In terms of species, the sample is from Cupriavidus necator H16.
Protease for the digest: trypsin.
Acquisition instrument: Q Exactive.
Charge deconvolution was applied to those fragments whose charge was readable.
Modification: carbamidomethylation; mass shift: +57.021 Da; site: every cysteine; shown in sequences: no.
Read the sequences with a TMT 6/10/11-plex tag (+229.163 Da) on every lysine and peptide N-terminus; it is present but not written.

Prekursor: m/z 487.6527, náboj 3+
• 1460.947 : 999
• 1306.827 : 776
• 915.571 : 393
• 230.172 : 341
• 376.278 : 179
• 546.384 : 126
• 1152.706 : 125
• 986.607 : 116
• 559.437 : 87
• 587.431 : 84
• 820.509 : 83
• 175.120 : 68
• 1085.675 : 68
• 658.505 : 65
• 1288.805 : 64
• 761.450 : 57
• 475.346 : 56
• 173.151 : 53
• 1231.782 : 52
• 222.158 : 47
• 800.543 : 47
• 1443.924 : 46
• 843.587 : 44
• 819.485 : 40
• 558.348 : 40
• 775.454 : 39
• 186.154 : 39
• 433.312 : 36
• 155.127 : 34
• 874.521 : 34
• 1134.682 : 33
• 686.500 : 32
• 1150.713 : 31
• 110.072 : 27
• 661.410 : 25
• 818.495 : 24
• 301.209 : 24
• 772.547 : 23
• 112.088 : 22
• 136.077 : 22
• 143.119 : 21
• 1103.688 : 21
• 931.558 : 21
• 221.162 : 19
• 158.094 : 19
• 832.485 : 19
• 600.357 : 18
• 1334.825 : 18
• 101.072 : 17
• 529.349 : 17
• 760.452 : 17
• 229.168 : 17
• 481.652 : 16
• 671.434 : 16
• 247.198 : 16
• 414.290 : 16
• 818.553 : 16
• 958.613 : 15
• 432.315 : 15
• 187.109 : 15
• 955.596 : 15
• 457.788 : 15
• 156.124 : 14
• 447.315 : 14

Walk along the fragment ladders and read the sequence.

The precursor has m/z 487.6527 and charge 3+, which gives a neutral mass of 1459.936 Da.

Here is the y series, read from the C-terminus and starting from water plus a proton (19.018):
y1 376.278: +357.260 = K(+229.16)
y2 475.346: +99.068 = V
y3 546.384: +71.038 = A
y4 661.410: +115.026 = D
y5 775.454: +114.044 = N
y6 874.521: +99.067 = V
MH+ exceeds the last y ion by 586.42, corresponding to K(+229.16) with the terminal +229.16

b series, read from the N-terminus, beginning at a proton (1.007):
b1 587.431: +586.424 = K(+229.16) with the terminal +229.16
b2 686.500: +99.069 = V
b3 800.543: +114.043 = N
b4 915.571: +115.028 = D
b5 986.607: +71.036 = A
b6 1085.675: +99.068 = V
Going from the last b ion to the whole peptide (MH+ minus water): 357.26 = K(+229.16)

KVNDAVK is the matched peptide, and its calculated mass is 1459.933 Da.

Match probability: 99%
What each peak is: 230.17 whole tag; 376.28 y1; 475.35 y2; 481.65 precursor-18^3+; 546.38 y3; 559.44 a1; 587.43 b1; 658.51 a2; 661.41 y4; 686.50 b2; 772.55 a3; 775.45 y5; 800.54 b3; 874.52 y6; 915.57 b4; 958.61 a5; 986.61 b5; 1085.68 b6; 1460.95 precursor